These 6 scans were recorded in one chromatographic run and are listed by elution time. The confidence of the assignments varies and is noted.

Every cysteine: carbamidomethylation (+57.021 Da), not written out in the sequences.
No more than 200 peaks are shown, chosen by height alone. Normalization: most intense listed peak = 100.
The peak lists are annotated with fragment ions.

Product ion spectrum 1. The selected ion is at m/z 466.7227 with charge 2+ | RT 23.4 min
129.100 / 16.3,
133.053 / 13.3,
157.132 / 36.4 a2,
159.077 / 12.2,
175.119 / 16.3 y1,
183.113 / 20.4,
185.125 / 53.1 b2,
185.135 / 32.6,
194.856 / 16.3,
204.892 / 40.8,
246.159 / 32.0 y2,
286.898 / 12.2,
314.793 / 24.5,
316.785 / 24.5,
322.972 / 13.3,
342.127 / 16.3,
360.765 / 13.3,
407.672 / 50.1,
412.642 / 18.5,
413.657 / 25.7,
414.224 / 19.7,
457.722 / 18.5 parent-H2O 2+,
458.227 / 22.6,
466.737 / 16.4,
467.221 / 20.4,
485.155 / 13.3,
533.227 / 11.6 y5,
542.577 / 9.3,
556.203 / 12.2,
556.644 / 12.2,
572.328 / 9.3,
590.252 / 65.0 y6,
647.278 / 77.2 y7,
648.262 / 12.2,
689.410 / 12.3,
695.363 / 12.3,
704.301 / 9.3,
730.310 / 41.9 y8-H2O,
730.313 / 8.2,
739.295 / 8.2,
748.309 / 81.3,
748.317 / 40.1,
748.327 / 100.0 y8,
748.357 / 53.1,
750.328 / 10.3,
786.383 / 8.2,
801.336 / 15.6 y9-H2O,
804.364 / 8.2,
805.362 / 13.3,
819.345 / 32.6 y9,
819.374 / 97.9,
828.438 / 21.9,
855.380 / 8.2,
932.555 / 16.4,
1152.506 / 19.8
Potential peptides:
- IATGGGS[Formyl]DAR: 85%
- something unlisted: 15%
Precursor mass error: -5.4 ppm; Share of listed intensity explained: 35%; Backbone bonds with an ion: 7 of 9

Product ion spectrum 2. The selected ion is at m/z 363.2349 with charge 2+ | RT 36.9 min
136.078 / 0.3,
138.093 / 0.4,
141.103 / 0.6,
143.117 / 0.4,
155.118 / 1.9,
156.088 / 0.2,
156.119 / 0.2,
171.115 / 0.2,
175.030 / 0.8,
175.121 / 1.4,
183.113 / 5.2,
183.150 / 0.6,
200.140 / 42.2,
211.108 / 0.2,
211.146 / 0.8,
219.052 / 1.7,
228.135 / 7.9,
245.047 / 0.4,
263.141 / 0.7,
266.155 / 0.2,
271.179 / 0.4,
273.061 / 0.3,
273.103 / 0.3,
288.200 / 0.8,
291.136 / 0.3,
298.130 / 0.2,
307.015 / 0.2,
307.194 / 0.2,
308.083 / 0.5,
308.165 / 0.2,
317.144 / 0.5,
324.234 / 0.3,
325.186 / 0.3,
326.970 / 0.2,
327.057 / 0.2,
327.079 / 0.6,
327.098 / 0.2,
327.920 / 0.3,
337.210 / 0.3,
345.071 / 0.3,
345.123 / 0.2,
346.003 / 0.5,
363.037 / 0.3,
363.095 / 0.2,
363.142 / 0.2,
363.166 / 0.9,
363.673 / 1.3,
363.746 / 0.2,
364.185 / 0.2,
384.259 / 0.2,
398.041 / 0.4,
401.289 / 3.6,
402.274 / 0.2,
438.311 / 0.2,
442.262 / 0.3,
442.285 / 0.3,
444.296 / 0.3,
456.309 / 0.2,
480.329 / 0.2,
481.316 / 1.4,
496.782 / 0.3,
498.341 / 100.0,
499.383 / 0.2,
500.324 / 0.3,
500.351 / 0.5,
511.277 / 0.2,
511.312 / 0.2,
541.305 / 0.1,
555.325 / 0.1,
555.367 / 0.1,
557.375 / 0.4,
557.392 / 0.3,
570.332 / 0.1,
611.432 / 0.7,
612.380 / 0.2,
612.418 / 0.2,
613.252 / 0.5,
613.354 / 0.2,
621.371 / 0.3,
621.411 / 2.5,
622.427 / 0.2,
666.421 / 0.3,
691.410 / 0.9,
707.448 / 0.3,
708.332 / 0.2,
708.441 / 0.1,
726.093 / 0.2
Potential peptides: unassigned

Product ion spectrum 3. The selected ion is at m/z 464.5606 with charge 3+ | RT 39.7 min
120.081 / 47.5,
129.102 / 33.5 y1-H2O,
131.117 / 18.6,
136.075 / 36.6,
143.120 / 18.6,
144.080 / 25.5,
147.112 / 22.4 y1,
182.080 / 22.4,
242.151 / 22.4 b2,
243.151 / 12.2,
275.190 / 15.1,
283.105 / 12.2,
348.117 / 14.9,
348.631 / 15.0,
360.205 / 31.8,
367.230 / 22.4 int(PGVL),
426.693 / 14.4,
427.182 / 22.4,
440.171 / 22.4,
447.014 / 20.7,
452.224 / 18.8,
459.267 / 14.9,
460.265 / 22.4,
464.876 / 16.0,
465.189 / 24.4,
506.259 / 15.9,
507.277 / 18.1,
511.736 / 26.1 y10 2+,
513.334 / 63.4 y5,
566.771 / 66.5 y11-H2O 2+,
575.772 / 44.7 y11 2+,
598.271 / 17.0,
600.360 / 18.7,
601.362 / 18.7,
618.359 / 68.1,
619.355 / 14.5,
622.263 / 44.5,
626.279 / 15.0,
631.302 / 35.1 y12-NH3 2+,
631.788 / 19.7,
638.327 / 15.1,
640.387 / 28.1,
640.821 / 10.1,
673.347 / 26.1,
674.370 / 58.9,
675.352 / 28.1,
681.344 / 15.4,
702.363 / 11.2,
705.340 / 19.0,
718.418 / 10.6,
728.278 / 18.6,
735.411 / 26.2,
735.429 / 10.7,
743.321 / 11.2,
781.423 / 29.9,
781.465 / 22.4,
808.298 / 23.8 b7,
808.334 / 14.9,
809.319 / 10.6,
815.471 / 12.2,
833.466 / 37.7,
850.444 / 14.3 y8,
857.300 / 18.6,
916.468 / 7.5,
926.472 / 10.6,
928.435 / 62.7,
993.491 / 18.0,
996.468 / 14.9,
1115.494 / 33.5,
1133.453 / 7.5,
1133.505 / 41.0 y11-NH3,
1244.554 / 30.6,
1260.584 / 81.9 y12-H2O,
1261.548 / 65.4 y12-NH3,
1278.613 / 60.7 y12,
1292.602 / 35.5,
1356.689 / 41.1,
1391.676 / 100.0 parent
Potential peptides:
- LQQGDDLAPGVLK and a calcium ion in place of two protons (+37.947 Da), position not fixed by the fragments: 90%

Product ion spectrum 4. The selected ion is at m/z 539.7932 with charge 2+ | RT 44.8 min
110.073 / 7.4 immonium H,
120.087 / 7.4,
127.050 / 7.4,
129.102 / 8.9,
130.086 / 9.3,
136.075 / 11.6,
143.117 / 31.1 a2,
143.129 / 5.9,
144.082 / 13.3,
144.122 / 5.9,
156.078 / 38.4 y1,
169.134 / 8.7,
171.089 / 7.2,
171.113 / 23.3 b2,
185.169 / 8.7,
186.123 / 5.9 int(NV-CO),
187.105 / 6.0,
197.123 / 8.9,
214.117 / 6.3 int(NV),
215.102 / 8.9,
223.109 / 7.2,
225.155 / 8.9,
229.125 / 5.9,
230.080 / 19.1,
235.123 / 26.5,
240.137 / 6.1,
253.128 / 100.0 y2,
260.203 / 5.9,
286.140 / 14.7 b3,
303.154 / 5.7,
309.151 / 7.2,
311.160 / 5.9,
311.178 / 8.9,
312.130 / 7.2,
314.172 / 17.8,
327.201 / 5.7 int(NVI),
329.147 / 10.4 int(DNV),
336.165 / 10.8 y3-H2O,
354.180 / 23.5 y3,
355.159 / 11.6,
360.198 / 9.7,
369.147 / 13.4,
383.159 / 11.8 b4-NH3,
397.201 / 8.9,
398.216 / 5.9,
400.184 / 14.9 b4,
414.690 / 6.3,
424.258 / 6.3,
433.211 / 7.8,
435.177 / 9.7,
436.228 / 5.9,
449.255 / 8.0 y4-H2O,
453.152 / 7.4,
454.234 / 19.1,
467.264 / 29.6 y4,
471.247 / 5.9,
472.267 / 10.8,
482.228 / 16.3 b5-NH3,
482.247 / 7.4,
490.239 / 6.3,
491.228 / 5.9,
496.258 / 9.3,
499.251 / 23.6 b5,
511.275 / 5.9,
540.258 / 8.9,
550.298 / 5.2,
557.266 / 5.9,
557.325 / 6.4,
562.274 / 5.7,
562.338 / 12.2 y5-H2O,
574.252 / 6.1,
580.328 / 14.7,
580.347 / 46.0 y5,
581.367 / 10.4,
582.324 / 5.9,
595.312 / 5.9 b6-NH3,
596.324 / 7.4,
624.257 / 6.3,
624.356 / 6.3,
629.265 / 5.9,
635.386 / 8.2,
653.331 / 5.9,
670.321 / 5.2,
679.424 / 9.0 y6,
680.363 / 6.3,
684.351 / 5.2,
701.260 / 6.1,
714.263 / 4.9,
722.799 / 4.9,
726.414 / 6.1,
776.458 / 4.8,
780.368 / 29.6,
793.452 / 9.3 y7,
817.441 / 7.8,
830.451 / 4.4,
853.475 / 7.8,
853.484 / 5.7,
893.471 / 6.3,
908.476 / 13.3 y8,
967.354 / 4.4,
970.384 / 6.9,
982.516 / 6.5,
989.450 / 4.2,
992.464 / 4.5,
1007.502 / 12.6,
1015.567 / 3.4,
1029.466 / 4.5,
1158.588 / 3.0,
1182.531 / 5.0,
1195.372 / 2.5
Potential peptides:
- GLDNVILTPH: 99%
Precursor mass error: -9.3 ppm; Share of listed intensity explained: 41%; Backbone bonds with an ion: 8 of 9

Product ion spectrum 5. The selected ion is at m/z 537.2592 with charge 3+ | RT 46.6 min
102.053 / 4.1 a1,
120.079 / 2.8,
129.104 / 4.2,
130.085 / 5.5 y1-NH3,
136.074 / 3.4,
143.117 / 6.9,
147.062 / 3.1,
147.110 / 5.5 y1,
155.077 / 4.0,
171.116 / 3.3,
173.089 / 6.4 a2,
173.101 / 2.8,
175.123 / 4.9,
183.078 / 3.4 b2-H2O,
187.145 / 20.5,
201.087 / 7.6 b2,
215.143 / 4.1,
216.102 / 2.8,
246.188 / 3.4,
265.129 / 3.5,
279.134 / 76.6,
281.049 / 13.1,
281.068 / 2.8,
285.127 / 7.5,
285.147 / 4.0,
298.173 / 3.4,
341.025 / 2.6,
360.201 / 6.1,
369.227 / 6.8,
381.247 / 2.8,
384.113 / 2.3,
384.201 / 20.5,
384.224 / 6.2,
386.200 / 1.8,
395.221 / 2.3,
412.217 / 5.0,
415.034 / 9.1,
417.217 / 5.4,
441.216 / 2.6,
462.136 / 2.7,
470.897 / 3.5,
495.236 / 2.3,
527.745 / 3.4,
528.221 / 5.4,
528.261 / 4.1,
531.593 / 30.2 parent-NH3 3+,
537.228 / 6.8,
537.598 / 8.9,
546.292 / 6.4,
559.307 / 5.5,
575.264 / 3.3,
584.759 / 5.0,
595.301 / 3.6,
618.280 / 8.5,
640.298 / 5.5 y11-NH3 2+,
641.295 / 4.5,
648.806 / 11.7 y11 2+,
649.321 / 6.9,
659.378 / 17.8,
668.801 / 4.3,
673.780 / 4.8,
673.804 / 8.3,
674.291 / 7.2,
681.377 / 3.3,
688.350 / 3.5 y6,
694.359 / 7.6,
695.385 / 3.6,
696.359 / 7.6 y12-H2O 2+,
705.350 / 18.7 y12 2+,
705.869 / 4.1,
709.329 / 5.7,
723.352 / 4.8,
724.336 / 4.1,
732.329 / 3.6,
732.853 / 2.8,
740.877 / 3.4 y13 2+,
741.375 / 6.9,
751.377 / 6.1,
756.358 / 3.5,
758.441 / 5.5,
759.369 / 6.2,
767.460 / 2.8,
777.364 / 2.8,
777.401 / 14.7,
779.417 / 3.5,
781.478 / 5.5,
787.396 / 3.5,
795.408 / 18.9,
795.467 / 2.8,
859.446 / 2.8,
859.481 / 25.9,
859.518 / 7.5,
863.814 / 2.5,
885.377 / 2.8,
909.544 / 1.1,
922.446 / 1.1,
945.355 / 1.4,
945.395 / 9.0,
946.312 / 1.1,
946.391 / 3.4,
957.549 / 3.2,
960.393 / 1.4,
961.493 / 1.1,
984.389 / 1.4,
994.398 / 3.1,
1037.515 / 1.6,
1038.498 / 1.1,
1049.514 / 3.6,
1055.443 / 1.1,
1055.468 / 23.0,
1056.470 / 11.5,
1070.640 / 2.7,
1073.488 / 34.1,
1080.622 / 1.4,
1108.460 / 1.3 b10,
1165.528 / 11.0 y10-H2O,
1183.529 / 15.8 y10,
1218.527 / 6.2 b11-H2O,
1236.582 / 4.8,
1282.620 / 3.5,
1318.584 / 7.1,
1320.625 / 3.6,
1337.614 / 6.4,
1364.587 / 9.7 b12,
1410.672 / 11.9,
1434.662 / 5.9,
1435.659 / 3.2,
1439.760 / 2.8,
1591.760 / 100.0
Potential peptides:
- EALLESLQEGQQVK + a calcium ion in place of two protons (+37.947 Da) (site open): 30%
- something unlisted: 70%

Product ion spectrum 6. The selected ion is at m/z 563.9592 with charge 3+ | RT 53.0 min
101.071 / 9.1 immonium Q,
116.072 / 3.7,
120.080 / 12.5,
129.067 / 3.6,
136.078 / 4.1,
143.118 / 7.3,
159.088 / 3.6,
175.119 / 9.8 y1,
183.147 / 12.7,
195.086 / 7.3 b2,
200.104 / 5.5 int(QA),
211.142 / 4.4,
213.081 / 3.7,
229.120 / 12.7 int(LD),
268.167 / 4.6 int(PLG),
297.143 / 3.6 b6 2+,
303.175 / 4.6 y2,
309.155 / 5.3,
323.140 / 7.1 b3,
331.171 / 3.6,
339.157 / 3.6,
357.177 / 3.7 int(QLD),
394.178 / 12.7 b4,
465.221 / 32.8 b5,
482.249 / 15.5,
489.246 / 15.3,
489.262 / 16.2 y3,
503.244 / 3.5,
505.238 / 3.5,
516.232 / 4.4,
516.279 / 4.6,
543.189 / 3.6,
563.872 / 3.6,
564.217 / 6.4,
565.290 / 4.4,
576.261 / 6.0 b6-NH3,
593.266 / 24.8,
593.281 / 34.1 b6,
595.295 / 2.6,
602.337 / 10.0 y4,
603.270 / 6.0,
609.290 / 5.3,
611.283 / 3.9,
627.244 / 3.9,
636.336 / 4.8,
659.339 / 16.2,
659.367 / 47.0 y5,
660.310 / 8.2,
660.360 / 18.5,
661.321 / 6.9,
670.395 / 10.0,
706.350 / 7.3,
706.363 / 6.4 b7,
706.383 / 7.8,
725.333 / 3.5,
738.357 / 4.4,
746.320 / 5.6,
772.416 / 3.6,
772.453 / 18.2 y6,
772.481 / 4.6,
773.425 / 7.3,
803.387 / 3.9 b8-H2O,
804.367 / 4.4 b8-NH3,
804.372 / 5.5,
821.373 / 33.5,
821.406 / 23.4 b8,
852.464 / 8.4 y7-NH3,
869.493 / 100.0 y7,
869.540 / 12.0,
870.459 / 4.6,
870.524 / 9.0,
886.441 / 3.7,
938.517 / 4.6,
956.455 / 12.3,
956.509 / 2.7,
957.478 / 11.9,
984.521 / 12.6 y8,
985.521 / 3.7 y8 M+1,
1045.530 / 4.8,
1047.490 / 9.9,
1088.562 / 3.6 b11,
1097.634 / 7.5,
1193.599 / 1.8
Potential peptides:
- GHQAAQLDPLGLWQR: 99%
Precursor mass error: -11.2 ppm; Share of listed intensity explained: 50%; Backbone bonds with an ion: 13 of 14

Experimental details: The digesting enzyme was trypsin. Note that the instrument was Orbitrap Fusion.